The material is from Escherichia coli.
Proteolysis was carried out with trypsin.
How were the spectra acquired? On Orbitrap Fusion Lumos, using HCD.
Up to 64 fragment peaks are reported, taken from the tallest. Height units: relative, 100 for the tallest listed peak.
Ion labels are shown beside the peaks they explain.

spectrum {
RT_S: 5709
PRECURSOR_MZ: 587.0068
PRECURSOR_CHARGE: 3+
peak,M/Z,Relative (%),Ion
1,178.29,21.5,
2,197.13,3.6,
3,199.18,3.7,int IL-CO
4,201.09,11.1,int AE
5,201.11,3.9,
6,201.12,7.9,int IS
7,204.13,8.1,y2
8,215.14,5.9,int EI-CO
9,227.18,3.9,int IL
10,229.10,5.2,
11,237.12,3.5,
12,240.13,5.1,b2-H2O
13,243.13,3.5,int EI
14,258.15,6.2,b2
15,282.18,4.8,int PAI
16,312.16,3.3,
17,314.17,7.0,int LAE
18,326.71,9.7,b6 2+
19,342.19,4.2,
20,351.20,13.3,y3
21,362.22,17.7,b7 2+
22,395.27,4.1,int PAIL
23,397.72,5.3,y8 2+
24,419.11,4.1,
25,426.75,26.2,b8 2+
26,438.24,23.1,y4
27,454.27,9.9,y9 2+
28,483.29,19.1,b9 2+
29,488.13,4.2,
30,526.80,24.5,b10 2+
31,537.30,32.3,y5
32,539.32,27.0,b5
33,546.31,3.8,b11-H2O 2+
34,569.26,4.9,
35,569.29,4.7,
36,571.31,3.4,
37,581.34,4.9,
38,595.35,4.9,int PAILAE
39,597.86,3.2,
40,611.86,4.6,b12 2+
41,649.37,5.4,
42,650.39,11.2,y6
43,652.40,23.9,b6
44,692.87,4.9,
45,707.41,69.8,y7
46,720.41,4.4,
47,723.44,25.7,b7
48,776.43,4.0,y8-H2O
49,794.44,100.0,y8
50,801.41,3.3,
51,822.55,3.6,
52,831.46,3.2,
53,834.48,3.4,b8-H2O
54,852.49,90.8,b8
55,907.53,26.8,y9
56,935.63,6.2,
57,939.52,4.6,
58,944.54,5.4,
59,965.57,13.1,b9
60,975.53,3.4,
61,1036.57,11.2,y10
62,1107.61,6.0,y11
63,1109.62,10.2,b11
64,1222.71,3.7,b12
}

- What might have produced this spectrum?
  KEPAILAEISGIVSFGK
Confidence in the match: high, 99%

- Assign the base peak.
  The signal at m/z 794.44 is annotated y8: the last 8 residues (SGIVSFGK), charge 1+.

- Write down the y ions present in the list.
  y2, y3, y4, y5, y6, y7, y8, y9, y10 and y11.